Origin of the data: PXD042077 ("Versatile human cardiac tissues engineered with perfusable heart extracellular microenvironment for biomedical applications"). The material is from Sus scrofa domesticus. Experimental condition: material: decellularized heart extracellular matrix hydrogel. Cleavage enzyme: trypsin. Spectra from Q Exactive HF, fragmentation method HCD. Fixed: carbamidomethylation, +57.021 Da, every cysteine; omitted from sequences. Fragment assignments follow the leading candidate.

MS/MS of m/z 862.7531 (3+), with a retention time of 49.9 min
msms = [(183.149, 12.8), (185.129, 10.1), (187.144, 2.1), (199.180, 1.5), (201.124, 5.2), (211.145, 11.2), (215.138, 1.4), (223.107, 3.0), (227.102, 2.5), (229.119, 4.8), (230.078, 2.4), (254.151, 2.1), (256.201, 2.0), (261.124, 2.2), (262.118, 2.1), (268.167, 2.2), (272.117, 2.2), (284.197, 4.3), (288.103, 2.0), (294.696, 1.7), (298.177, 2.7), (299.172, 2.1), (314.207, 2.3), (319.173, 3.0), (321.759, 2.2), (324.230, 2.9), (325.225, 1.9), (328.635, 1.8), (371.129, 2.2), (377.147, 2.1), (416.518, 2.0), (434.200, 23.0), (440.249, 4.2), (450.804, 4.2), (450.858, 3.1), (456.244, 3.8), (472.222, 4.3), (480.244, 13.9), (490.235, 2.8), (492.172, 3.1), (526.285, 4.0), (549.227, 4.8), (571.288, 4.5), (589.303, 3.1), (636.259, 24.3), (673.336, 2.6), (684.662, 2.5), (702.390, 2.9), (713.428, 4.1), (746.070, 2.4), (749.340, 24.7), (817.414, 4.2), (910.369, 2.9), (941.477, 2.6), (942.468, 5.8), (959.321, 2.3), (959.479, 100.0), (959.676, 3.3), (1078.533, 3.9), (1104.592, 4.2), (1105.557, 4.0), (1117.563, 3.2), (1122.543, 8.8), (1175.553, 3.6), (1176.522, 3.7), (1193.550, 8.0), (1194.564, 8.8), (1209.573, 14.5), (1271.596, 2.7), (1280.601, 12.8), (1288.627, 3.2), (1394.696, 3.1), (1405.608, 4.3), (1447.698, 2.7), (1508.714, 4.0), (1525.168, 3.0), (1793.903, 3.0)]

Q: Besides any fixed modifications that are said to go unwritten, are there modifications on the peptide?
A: Modifications to report: none.

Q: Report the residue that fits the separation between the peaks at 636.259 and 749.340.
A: Measured gap 113.081 versus residue mass 113.084: a match to leucine or isoleucine (L/I).

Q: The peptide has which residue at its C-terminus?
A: R (arginine).

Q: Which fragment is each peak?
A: y4 (434.200), y5 +D (549.227), y6 +S (636.259), y7 +I (749.340), y9 +PL (959.479), y9^2+ (480.244), y10 +Y (1122.543), y11 +S (1209.573), y12 +A (1280.601), y14 +DI (1508.714), b2 +AL (185.129), b3 +V (284.197), b6 +SSM (589.303), b7 +L (702.390), b8 +D (817.414), b10 +NF (1078.533), b11 +D (1193.550), y9-H2O (941.477), b5-H2O (440.249), b6-H2O (571.288), b11-NH3 (1176.522), b12-H2O (1288.627), a3 (256.201), internal PL-CO (183.149), internal IS (201.124), internal PL (211.145), internal LD (229.119), internal DN (230.078), internal YP (261.124), internal NF (262.118), internal LIS (314.207), internal PLI (324.230), internal DNF (377.147), internal DNFD (492.172), internal PLISD (526.285), b11 M+1 (1194.564)

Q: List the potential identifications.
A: ALVSSMLDNFDIASYPLISDSGDR, probability 0.99

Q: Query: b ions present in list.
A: b2, b3, b6, b7, b8, b10 and b11.

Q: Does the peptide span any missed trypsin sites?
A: No missed cleavages.